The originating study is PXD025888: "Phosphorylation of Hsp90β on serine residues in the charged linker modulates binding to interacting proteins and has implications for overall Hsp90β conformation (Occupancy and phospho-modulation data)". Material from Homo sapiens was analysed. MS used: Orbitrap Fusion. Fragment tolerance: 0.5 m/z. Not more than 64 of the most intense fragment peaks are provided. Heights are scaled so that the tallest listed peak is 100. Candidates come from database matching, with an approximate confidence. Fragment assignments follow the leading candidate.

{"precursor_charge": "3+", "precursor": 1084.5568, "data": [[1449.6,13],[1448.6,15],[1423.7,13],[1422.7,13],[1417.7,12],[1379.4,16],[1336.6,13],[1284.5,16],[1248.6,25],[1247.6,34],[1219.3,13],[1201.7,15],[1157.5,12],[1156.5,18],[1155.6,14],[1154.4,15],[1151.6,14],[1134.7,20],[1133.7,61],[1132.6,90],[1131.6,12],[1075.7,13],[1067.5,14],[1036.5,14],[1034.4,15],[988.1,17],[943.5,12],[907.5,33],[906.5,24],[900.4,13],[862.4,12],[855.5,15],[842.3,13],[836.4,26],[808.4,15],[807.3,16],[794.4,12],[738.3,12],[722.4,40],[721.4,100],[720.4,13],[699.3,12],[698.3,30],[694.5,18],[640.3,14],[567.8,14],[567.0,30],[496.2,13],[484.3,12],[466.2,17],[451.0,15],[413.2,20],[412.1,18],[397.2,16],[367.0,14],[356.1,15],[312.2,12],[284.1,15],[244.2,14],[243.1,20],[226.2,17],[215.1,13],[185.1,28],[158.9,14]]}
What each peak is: none made
Sequence: none found